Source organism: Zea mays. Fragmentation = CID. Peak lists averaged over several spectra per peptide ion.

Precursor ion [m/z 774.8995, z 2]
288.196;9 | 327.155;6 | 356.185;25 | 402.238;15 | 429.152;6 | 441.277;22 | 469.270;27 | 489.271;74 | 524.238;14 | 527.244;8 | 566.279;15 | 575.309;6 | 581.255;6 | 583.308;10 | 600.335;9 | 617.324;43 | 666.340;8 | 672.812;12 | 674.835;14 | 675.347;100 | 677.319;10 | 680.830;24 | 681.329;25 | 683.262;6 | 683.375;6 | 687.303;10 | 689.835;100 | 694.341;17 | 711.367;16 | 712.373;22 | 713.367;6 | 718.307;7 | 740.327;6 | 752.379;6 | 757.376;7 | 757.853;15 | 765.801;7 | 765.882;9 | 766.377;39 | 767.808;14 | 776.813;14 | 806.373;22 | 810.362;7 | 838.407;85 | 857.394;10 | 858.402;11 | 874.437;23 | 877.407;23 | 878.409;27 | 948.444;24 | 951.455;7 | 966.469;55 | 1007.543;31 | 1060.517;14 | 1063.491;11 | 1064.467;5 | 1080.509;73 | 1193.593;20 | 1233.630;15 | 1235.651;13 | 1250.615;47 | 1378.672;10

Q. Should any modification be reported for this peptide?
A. No modification to report.

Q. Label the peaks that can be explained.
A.
* 288.196 = y2
* 356.185 = b4
* 402.238 = y3
* 441.277 = a5
* 469.270 = b5
* 489.271 = y4
* 566.279 = b6-NH3
* 583.308 = b6
* 675.347 = y5
* 680.830 = y11-H2O++
* 681.329 = y11-NH3++
* 683.375 = a7
* 689.835 = y11++
* 694.341 = b7-NH3
* 711.367 = b7
* 765.882 = p-H2O++
* 766.377 = p-NH3++
* 838.407 = y6
* 857.394 = b8-NH3
* 858.402 = b8-NH3 13C
* 874.437 = b8
* 948.444 = y7-H2O
* 966.469 = y7
* 1060.517 = b9
* 1063.491 = y8-NH3
* 1080.509 = y8
* 1193.593 = y9
* 1250.615 = y10
* 1378.672 = y11

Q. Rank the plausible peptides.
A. GIQGLNQYWSNIR (confidence 0.99)

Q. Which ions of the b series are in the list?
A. b4, b5, b6, b7, b8 and b9.

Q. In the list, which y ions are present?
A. y2, y3, y4, y5, y6, y7, y8, y9, y10 and y11.

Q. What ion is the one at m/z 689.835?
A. What appears at m/z 689.835 is y11++, namely the last 11 residues (QGLNQYWSNIR), charge 2+.

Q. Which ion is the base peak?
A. The ion y11++ accounts for m/z 689.835: the last 11 residues (QGLNQYWSNIR), charge 2+.